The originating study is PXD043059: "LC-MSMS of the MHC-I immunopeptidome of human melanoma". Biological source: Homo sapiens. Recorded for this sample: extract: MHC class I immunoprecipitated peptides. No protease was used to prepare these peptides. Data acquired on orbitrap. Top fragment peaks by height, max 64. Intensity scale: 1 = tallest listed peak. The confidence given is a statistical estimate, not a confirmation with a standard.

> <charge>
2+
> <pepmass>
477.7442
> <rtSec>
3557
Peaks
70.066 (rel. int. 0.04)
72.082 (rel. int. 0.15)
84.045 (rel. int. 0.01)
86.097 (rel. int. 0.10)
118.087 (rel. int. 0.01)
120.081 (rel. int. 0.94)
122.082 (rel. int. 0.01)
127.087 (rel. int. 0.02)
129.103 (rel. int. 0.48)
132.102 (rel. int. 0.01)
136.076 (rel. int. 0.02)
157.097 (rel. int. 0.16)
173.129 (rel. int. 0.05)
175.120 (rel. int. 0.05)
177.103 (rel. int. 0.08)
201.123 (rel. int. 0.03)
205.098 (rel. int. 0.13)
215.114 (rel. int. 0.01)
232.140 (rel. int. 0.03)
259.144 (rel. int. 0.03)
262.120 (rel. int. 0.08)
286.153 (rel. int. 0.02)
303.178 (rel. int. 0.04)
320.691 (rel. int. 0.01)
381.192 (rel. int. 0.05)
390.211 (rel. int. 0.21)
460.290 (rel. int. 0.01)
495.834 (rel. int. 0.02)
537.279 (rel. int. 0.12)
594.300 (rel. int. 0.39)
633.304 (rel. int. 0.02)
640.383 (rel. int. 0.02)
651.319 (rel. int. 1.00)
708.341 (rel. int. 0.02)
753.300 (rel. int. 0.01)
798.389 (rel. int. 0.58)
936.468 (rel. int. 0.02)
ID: GVFGGFSAGR 0.99
Mods: none; Monoisotopic mass: 953.4719 Da; Share of listed intensity explained: 90%; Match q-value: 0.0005; Source protein: Transmembrane 9 superfamily member 4 (TM9SF4, Q92544); Taxon: Homo sapiens; Measured neutral mass: 953.474 Da
Assignments:
- 175.120: y1
- 232.140: y2
- 303.178: y3
- 390.211: y4
- 537.279: y5
- 594.300: y6
- 651.319: y7
- 798.389: y8
- 157.097: b2
- 215.114: y2-17
- 633.304: y7-18
- 286.153: b3-18
- 129.103: a2
- 177.103: internal FG-28
- 205.098: internal FG
- 262.120: internal FGG
- 72.082: V immonium
- 120.081: F immonium